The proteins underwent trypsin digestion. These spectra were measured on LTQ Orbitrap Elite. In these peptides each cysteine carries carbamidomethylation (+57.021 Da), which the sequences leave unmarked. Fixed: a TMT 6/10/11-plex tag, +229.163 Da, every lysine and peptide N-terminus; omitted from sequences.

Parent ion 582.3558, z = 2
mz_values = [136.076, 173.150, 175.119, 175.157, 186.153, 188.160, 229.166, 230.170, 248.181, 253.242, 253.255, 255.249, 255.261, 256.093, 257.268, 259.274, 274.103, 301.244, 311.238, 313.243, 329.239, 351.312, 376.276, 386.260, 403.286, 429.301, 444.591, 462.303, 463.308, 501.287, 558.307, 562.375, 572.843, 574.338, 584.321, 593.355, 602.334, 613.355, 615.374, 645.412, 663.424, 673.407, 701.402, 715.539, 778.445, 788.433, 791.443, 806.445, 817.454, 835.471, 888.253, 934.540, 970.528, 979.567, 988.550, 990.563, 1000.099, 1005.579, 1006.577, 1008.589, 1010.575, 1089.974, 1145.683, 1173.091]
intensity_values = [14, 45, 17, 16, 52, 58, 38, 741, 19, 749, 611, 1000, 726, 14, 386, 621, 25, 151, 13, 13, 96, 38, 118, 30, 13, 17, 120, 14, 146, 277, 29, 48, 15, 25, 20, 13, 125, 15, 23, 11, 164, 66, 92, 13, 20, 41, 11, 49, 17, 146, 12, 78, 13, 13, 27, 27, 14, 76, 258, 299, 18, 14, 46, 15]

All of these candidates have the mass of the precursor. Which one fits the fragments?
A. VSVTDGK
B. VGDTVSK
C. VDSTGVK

Which one? B, VGDTVSK.

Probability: 99%
Interpreted peaks: intact tag (230.170) | a1+ (301.244) | b1+ (329.239) | y1+ (376.276) | b2+ (386.260) | y2+ (463.308) | b3+ (501.287) | y3+ (562.375) | a4+ (574.338) | b4-H2O+ (584.321) | b4+ (602.334) | y4-H2O+ (645.412) | y4+ (663.424) | a5+ (673.407) | b5+ (701.402) | y5+ (778.445) | b6+ (788.433) | y6-H2O+ (817.454) | y6+ (835.471)